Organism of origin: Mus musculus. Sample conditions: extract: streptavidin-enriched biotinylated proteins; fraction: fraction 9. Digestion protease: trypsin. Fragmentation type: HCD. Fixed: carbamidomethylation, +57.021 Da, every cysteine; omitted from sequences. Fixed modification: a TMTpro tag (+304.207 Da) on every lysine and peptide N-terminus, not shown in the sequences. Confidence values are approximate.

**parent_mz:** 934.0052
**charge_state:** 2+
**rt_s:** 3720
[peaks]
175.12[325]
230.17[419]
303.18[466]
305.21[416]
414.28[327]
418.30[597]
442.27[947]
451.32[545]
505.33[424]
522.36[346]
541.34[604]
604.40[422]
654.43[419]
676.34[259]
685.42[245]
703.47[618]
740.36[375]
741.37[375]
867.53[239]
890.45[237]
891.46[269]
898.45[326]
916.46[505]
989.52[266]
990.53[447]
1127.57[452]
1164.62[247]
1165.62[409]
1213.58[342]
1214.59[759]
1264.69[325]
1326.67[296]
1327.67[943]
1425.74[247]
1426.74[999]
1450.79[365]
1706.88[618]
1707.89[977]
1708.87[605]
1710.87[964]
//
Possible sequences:
1. HVISYSLSPFEQR, probability 99%
Formula: C79[13C]7H132N20[15N]2O24 | Precursor mass error: -0.1 ppm | Intensity explained: 25% | Bond coverage: 6 of 12 | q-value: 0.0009 | From protein: Cytochrome b-c1 complex subunit 8 (Uqcrq, Q9CQ69) | Residues: 13-25 | Organism: Mus musculus | Measured neutral mass: 1865.996 Da
Peak assignments: 175.12 is y1, 303.18 is y2, 305.21 is tag ion, 414.28 is a1, 442.27 is b1, 541.34 is b2, 654.43 is b3, 676.34 is y5, 1213.58 is y10, 1326.67 is y11, 1425.74 is y12